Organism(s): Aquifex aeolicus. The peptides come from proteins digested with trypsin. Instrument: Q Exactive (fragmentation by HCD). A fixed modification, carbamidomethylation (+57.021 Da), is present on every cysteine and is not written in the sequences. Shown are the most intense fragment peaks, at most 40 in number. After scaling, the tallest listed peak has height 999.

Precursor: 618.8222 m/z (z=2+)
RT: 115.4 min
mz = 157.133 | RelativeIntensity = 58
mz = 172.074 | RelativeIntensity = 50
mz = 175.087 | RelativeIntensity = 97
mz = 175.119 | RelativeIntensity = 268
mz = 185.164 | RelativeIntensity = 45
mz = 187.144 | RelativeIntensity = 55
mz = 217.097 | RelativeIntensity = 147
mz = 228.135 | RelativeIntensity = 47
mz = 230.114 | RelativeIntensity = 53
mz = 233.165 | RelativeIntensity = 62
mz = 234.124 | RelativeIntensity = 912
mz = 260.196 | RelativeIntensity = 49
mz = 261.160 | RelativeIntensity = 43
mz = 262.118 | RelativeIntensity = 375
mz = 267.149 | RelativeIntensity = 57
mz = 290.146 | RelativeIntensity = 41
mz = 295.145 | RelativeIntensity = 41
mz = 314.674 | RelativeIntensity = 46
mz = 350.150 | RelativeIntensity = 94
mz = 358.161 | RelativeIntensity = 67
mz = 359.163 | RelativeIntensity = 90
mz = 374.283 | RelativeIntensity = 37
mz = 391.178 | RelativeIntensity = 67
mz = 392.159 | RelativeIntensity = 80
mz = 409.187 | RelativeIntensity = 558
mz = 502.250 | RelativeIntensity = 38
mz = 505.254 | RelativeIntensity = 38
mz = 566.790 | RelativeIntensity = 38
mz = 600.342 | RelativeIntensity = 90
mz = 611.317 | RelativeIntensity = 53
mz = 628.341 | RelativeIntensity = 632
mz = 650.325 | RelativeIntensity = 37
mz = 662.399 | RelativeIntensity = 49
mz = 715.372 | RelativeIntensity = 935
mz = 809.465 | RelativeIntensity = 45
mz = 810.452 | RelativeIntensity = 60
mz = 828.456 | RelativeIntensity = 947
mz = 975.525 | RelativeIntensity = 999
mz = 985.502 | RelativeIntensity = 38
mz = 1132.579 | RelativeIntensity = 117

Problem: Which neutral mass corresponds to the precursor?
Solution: In daltons, 1235.630, from (m/z − 1.00728) × 2.

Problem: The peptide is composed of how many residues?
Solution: Number of residues: 10.

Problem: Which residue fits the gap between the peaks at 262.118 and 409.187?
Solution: Measured gap 147.069 versus residue mass 147.068: a match to phenylalanine (F).

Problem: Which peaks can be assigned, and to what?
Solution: y1 (175.12), y2 (290.15), y5 (628.34), y5 2+ (314.67), y6 (715.37), y7 (828.46), y8 (975.53), b2 (262.12), b3 (409.19), y5-NH3 (611.32), y7-H2O (810.45), b3-H2O (391.18), b3-NH3 (392.16), a2 (234.12), int FL-CO (233.17), int FL (261.16), int FF-CO (267.15), int FF (295.15)

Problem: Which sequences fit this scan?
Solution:
1) NFFLSPQIDR: 0.99

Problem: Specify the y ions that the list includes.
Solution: y1, y2, y5, y6, y7 and y8.

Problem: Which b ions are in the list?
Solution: b2 and b3.

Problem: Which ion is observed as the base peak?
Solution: The peak at m/z 975.525 is the ion y8, which here means the last 8 residues (FLSPQIDR), charge 1+.